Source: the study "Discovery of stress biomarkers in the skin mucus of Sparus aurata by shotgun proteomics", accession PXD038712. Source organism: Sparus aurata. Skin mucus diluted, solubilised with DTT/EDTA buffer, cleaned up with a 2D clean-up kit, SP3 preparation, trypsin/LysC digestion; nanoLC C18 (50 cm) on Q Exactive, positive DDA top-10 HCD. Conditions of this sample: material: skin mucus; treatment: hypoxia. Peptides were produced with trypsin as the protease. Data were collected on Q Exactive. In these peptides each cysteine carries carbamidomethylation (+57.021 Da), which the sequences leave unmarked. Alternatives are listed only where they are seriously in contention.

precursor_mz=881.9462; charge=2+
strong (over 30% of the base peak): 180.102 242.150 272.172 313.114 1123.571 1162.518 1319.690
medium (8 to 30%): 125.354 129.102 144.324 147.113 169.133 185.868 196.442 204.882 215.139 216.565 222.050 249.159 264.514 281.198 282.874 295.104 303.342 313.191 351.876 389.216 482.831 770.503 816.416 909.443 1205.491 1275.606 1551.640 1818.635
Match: LQFVLSDGSGPEADLSK
Probability correct: 0.90
Modified residues: none | Calculated monoisotopic mass: 1761.8785 Da | Precursor error: -0.4 ppm | Bond coverage: 6 of 16 | Protein: Eukaryotic translation initiation factor 4 gamma 3 (EIF4G3, A0A671YG19) | Position in protein: 1606-1622 | Organism: Sparus aurata | Order not shown by the fragments: L1-Q2, S6-S9, G10-S16
Fragment assignments: {"y1-H2O": 129.102, "y1": 147.113, "b2": 242.150, "b3": 389.216, "y8": 816.416, "y12": 1162.518, "y13": 1275.606}